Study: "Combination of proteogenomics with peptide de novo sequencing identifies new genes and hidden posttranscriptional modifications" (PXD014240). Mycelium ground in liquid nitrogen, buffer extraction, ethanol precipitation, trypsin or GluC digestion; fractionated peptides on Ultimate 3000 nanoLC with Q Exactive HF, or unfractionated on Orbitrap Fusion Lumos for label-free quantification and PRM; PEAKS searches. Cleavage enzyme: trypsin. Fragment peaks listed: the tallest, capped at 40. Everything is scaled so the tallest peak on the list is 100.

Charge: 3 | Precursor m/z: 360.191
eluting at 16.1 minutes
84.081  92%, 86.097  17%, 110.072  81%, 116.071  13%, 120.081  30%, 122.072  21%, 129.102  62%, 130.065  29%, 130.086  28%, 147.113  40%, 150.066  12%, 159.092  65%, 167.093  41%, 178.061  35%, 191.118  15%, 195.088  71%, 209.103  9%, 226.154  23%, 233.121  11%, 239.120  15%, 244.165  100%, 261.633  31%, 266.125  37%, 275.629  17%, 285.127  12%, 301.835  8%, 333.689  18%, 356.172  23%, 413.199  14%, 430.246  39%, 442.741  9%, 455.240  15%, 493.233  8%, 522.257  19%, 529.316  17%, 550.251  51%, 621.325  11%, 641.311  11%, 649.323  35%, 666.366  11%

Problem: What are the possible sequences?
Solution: GHAFHVWPK
Confidence in the match: very strong, 99%

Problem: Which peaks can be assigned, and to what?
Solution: 84.081 (Imm-K-NH3); 110.072 (Imm-H); 120.081 (Imm-F); 129.102 (y1-H2O); 130.086 (y1-NH3); 147.113 (y1); 159.092 (Imm-W); 167.093 (a2); 195.088 (b2); 209.103 (int HA); 226.154 (y2-H2O); 244.165 (y2); 266.125 (b3); 275.629 (b5^2); 333.689 (y5^2); 356.172 (int HAF); 430.246 (y3); 442.741 (y7^2); 455.240 (int AFHV); 493.233 (int HAFH); 522.257 (a5); 529.316 (y4); 550.251 (b5); 621.325 (a6); 649.323 (b6); 666.366 (y5)

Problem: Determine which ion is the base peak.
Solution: mz=244.165; ion=y2; description=the last 2 residues (PK), charge 1+

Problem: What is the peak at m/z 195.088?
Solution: The m/z 195.088 peak is b2, meaning the first 2 residues (GH), charge 1+.